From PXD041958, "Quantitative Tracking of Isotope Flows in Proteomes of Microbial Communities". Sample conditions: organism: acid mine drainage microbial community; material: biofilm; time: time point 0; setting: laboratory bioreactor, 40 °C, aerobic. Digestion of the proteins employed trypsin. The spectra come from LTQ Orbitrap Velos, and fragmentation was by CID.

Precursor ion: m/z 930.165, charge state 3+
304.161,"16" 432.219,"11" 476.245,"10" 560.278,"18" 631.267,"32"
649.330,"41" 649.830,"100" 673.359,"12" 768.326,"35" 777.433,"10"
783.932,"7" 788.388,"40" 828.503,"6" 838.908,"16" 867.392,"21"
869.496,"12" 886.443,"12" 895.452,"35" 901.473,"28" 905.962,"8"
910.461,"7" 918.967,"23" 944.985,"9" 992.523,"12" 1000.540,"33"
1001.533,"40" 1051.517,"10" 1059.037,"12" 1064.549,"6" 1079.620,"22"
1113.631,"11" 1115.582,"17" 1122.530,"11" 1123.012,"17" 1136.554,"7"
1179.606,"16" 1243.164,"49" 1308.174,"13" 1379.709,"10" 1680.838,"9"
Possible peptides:
1. SLVVATTRPETIVADLALAVHPDDER	0.90
PTMs: none
Formula: C121H202N34O41
Monoisotopic mass: 2787.4767 Da
Explained intensity: 28%
Backbone bonds with an ion: 8 of 25
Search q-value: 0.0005
Residues whose order the peaks leave open: S1-T7, P9-D15, L16-A17, L18-A19, P22-D24, E25-R26
Peak assignments: y2 (304.16), y5 (631.27), y6 (768.33), b15²⁺ (777.43), b8 (828.50), y7 (867.39), b17²⁺ (869.50), y9 (1051.52), y19²⁺ (1059.04), b21²⁺ (1079.62), b24²⁺ (1243.16)